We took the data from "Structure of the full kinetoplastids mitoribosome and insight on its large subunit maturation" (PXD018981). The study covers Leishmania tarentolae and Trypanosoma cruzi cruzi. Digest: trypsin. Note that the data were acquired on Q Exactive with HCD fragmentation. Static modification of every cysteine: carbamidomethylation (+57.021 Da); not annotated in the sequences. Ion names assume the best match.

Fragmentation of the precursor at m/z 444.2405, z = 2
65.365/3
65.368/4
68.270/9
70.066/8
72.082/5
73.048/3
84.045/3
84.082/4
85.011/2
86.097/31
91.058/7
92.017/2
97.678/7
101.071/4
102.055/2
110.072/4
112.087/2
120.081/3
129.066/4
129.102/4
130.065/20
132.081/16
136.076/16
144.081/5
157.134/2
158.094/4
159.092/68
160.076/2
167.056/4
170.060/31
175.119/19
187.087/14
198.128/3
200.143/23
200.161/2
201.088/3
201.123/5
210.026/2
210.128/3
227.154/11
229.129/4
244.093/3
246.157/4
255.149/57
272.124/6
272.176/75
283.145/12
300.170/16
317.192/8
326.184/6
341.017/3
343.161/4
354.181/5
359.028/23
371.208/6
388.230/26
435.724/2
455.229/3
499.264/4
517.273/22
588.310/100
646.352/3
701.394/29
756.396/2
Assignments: {"y6": 588.31, "a2": 272.18, "imm(W)": 159.09, "imm(L/I)": 86.10, "y7": 701.39, "y4": 388.23, "y5": 517.27, "y1": 175.12, "b2": 300.17, "y3": 317.19, "int. AEA": 272.12, "b3": 371.21, "y5-H2O": 499.26, "int. AEAA": 343.16, "y1-NH3": 158.09, "y2-NH3": 229.13, "y2": 246.16, "imm(E-H2O)": 84.05, "int. AE": 201.09, "imm(R-NH3)": 112.09, "precursor-NH3²⁺": 435.72, "imm(E)": 102.06}
Likeliest peptide: WLAEAAAR
ID confidence: confident
Modified residues: none
Calculated monoisotopic mass: 886.4661 Da
Matched intensity: 55%
Bonds covered: 7 of 7
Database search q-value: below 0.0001
Source protein: Uncharacterized protein (LtaPh_2205300, A0A640KGD8)
Location: 263-270
Organism: Leishmania tarentolae
Precursor neutral mass: 886.466 Da
Order taken from the database: none